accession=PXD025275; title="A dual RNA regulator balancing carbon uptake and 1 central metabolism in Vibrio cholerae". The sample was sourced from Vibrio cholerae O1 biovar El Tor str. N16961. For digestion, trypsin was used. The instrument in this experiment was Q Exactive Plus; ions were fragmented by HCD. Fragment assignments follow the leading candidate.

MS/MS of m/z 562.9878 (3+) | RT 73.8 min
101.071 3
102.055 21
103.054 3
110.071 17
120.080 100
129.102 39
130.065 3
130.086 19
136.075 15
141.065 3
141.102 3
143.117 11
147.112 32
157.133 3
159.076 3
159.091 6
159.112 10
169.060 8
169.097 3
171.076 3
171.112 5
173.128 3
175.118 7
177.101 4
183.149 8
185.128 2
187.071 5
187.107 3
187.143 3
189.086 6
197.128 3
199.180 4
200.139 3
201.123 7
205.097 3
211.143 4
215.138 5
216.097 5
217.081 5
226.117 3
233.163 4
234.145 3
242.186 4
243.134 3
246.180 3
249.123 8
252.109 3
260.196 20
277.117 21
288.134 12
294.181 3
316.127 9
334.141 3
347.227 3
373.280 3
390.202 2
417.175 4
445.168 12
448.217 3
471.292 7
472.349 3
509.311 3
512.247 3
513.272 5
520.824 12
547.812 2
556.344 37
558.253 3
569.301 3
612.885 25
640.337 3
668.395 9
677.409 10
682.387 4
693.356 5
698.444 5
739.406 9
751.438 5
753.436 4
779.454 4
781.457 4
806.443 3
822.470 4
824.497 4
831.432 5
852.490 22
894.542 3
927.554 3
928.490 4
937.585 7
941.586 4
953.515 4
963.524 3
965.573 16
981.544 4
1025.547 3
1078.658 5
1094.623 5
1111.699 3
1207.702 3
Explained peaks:
147.112 → y1 +K
260.196 → y2 +L
373.280 → y3 +I
187.143 → y3(2+)
472.349 → y4 +V
698.444 → y6 +PE
941.586 → y8 +SR
471.292 → y8(2+)
520.824 → y9(2+) +V
556.344 → y10(2+) +A
612.885 → y11(2+) +L
677.409 → y12(2+) +E
779.454 → y14(2+) +GF
187.071 → b2 +EG
334.141 → b3 +F
129.102 → y1-18
130.086 → y1-17
242.186 → y2-18
668.395 → y12-18(2+)
169.060 → b2-18
316.127 → b3-18
445.168 → b4-18
558.253 → b5-18
102.055 → a1
159.076 → a2
143.117 → int(AV-28)
157.133 → int(LA-28)
159.112 → int(VS-28)
169.097 → int(VS-18)
171.112 → int(AV)
177.101 → int(GF-28)
185.128 → int(LA)
187.107 → int(VS)
205.097 → int(GF)
215.138 → int(EL-28)
243.134 → int(EL)
249.123 → int(FE-28)
277.117 → int(FE)
390.202 → int(FEL)
120.080 → F immonium
Peptide call: EGFELAVSRPEVILK
Conf.: very strong
Modified residues: none
Molecular formula: C77H127N19O23
Theoretical neutral mass: 1685.9352 Da
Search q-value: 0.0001
Neutral mass: 1685.942 Da
Order taken from the database: S8-R9, P10-E11